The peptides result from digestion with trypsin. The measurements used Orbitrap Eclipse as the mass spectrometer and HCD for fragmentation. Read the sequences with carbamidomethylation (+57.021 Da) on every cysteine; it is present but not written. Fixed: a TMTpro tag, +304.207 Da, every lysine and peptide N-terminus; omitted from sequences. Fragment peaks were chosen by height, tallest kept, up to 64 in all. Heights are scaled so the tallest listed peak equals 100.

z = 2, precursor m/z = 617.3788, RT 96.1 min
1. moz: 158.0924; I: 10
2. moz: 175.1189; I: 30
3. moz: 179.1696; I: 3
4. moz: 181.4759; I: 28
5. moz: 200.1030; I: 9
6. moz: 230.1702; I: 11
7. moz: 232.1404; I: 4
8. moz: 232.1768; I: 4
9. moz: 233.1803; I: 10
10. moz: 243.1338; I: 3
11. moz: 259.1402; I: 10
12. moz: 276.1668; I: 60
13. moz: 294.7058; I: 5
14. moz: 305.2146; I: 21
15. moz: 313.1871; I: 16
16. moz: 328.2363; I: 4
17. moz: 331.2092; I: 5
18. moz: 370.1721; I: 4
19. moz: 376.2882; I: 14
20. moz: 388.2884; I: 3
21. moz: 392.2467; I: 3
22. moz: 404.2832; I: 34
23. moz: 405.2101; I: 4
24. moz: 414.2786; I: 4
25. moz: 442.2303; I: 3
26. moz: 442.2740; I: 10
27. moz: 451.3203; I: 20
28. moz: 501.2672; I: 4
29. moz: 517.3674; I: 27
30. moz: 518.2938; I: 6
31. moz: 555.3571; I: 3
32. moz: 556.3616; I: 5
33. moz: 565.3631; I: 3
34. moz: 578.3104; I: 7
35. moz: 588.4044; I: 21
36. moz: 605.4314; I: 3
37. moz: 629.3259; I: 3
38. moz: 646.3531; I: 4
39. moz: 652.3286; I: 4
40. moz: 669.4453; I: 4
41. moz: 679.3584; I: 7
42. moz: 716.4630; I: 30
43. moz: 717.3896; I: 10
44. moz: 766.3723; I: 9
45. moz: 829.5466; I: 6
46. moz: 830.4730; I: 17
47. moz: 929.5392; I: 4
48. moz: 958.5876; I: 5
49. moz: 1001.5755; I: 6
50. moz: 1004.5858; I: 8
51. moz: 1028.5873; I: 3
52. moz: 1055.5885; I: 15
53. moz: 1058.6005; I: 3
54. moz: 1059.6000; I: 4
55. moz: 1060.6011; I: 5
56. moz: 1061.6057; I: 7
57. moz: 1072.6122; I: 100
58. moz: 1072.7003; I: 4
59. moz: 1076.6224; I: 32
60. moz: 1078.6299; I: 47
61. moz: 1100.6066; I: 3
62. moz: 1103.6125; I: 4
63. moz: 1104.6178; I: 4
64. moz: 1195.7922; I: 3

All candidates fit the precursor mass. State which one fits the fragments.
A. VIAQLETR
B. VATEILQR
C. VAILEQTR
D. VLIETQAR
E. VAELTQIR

Candidate A.

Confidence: 0.99
Identified fragments: y2 276.17; b1 404.28; y1 175.12; b4 716.46; b2 517.37; b3 588.40; intact tag 305.21; y7 830.47; IAQ internal 313.19; a1 376.29; y6 717.39; y2-NH3 259.14; y1-NH3 158.09; y4 518.29; b5 829.55; b6 958.59; y4-NH3 501.27; y5 646.35; y3 405.21; y5-NH3 629.33; AQLE internal 442.23